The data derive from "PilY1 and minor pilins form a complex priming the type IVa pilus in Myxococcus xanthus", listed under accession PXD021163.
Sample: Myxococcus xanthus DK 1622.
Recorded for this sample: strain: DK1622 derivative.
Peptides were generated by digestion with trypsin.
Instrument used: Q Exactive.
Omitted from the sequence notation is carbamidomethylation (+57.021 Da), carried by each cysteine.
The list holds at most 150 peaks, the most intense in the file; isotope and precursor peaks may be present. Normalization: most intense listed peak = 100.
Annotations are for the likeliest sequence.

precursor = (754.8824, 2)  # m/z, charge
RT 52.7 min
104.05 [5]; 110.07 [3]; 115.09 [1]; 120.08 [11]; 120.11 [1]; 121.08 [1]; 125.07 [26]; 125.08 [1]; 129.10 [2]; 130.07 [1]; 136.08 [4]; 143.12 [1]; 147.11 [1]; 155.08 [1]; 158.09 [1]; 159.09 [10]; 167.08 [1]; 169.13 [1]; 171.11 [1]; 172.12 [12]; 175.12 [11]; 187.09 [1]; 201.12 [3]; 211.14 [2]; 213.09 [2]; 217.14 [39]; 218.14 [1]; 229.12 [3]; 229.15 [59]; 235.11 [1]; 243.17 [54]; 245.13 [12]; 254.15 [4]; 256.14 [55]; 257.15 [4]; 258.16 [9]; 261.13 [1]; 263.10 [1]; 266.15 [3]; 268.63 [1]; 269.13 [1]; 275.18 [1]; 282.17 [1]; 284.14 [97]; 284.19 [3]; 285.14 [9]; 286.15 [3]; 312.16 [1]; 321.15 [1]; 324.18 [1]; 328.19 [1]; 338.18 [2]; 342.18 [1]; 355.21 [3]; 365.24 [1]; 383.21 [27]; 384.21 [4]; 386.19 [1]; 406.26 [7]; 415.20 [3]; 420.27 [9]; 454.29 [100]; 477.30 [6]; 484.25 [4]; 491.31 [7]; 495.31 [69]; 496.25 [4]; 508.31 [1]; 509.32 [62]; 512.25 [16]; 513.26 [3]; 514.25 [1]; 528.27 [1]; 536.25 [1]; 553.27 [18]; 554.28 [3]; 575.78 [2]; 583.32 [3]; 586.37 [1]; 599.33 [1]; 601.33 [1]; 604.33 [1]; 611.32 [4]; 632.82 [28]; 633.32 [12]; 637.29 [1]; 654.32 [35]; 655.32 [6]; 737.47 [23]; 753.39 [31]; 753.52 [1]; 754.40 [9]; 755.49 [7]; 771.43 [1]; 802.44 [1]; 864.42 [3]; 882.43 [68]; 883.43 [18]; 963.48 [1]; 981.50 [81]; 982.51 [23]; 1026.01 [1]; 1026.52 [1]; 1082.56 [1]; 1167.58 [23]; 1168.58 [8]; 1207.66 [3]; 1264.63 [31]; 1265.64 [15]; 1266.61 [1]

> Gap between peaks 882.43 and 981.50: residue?
The two peaks differ by 99.07; this matches valine (V), residue mass 99.07.

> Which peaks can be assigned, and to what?
- y1 +R, 175.12
- y2 +Y, 338.18
- y4 +GT, 496.25
- y5 +G, 553.27
- y6 +T, 654.32
- y8 +EV, 882.43
- y9 +V, 981.50
- y10 +W, 1167.58
- y11 +P, 1264.63
- y11²⁺, 632.82
- b2 +ML, 245.13
- b3 +P, 342.18
- b4 +W, 528.27
- y1-NH3, 158.09
- y2-NH3, 321.15
- y5-NH3, 536.25
- y6-NH3, 637.29
- y8-H2O, 864.42
- y9-H2O, 963.48
- y10-NH3²⁺, 575.78
- b3-H2O, 324.18
- a2, 217.14
- internal VEV, 328.19
- internal PWV, 383.21
- internal WVE, 415.20
- internal PWVE, 512.25
- internal PWVEV, 611.32
- M immonium, 104.05
- Y immonium, 136.08
- W immonium, 159.09
- a2 M+1, 218.14
- internal PWV M+1, 384.21
- internal PWVE M+1, 513.26
- y5 M+1, 554.28
- y11²⁺ M+1, 633.32
- y6 M+1, 655.32
- y8 M+1, 883.43
- y9 M+1, 982.51
- y10 M+1, 1168.58
- y11 M+1, 1265.64

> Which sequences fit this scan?
1. MLPWVEVTGGTYR, very high, 99%

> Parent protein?
Cyclic nucleotide-binding domain protein (MXAN_6249, Q1CYZ5), residues 45 to 57.

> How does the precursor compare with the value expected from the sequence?
The theoretical value, m/z 754.8819, yields a relative error of +0.6 ppm.